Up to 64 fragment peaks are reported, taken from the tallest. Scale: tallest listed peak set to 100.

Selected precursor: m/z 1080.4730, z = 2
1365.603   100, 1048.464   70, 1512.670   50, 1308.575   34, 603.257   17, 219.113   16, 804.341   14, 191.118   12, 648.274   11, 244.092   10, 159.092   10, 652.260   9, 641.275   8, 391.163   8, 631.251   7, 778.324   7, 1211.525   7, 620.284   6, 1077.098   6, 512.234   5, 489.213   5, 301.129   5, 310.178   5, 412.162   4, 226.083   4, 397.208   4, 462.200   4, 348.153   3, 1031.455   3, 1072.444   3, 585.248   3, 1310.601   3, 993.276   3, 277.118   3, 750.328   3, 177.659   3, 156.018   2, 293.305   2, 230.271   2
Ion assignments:
| m/z | ion |
|---|---|
| 310.178 | y2 |
| 397.208 | y3 |
| 512.234 | y4 |
| 641.275 | y5 |
| 804.341 | y6 |
| 1048.464 | y8 |
| 1211.525 | y9 |
| 1308.575 | y10 |
| 1365.603 | y11 |
| 1512.670 | y12 |
| 219.113 | b2 |
| 348.153 | b3 |
| 462.200 | b4 |
| 648.274 | b5 |
| 631.251 | b5-NH3 |
| 778.324 | b6-NH3 |
| 191.118 | a2 |
| 620.284 | a5 |
| 226.083 | internal-EN-H2O |
| 244.092 | internal-EN |
| 277.118 | internal-FE |
| 301.129 | internal-NW |
| 391.163 | internal-FEN |
| 652.260 | internal-PFYED |
| 159.092 | imm(W) |
Possible peptides:
#1 AFENWFGPYPFYEDSYK [very high]
Modified residues: none; Elemental formula: C107H130N20O29; Monoisotopic mass: 2158.9313 Da; Bonds covered: 13 of 16; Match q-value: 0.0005

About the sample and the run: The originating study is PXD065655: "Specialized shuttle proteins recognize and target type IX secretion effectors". The sample was prepared from Flavobacterium johnsoniae. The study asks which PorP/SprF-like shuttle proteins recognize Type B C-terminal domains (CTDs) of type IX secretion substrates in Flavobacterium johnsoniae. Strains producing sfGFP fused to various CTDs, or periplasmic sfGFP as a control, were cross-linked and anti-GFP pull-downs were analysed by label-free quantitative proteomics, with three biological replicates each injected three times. Sample details: strain: CJ1827 (streptomycin-resistant derivative of ATCC 17061); material: cell lysate; medium: Casitone Yeast Extract (CYE); extract: anti-GFP co-immunoprecipitation after DSSO cross-linking. Peptides were produced with trypsin as the protease. The mass spectrometer used for acquisition was Q Exactive Plus. Fragments with a clear isotope pattern were recalculated as singly charged ions.